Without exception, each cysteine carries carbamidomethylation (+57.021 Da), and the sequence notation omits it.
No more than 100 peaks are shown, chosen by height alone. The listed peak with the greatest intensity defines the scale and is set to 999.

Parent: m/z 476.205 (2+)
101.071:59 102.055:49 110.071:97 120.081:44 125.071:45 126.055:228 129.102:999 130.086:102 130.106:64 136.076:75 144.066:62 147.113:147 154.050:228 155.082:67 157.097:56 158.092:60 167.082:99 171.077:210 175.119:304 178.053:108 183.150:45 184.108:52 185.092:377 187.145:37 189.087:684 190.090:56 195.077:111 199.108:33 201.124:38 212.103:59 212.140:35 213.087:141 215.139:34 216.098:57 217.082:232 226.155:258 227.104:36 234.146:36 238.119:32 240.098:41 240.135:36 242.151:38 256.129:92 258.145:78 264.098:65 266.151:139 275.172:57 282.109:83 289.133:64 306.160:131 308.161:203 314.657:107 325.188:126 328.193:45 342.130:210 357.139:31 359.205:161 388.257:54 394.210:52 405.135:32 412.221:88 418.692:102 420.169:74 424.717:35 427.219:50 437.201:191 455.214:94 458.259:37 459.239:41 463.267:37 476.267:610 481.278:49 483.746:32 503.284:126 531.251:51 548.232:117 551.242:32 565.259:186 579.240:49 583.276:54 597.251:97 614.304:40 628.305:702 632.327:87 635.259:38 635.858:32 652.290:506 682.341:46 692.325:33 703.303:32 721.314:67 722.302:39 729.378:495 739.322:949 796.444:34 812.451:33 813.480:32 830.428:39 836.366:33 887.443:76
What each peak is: y1 +R at 175.119, y2 +M at 306.160, y3 +M at 437.201, y4 +Q at 565.259, y5 +S at 652.290, y6 +S at 739.322, y7^2 +P at 418.692, b2 +DP at 213.087, y1-NH3 at 158.092, y2-NH3 at 289.133, y4-NH3 at 548.232, y5-NH3 at 635.259, y6-H2O at 721.314, y6-NH3 at 722.302, b2-H2O at 195.077, b3-H2O at 282.109, a2 at 185.092, imm. Q at 101.071
Call: DPSSQMMR (99%)
Elemental formula: C36H62N12O14S2 | Calculated mass: 950.3950 Da | Explained intensity: 28% | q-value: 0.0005 | Source protein: ATP-dependent RNA helicase DDX54 (Ddx54, Q8K4L0) | Species: Mus musculus

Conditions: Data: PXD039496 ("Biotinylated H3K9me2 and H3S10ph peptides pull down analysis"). Sample organism: Mus musculus. Sample conditions: strain: EGFP-SSC cell line; material: spermatogonial stem cell lysate; treatment: H3K9me2 peptide bait; time: 48 h differentiation co-culture; extract: biotin-streptavidin peptide pull-down, on-bead digest. Cleaved with trypsin. Instrument for these spectra: Orbitrap Fusion Lumos. Fragment peaks have been charge-reduced to 1+ wherever their charge could be determined.